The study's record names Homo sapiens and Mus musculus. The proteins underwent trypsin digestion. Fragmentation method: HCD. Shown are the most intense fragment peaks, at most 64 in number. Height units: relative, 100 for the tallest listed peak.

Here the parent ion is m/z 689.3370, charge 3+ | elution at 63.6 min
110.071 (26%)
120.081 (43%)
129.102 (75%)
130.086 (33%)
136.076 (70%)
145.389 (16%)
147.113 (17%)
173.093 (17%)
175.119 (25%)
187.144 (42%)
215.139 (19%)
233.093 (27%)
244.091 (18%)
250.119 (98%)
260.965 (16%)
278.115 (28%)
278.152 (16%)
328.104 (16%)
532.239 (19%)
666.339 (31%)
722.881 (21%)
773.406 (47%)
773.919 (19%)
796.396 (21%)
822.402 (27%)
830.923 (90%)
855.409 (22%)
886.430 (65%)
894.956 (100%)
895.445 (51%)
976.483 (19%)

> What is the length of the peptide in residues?
It contains 17 residues.

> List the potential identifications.
NYQDTIGRLQDEIQNMK (very high)

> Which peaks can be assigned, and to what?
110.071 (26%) ?
120.081 (43%) ?
129.102 (75%) y1-H2O+
130.086 (33%) y1-NH3+
136.076 (70%) Imm-Y
145.389 (16%) ?
147.113 (17%) y1+
173.093 (17%) ?
175.119 (25%) ?
187.144 (42%) int TI-CO
215.139 (19%) int TI
233.093 (27%) ?
244.091 (18%) int QD
250.119 (98%) a2+
260.965 (16%) ?
278.115 (28%) b2+
278.152 (16%) y2+
328.104 (16%) ?
532.239 (19%) ?
666.339 (31%) y11++
722.881 (21%) y12++
773.406 (47%) y13++
773.919 (19%) ?
796.396 (21%) ?
822.402 (27%) y14-NH3++
830.923 (90%) y14++
855.409 (22%) ?
886.430 (65%) b15-NH3++
894.956 (100%) y15++
895.445 (51%) ?
976.483 (19%) y16++

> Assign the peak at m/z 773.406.
The ion y13++ gives the peak at m/z 773.406; it corresponds to the last 13 residues (TIGRLQDEIQNMK), charge 2+.

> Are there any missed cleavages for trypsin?
The peptide has 1, after R8.

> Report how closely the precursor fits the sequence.
Error in ppm: -0.3 (calculated m/z 689.3372).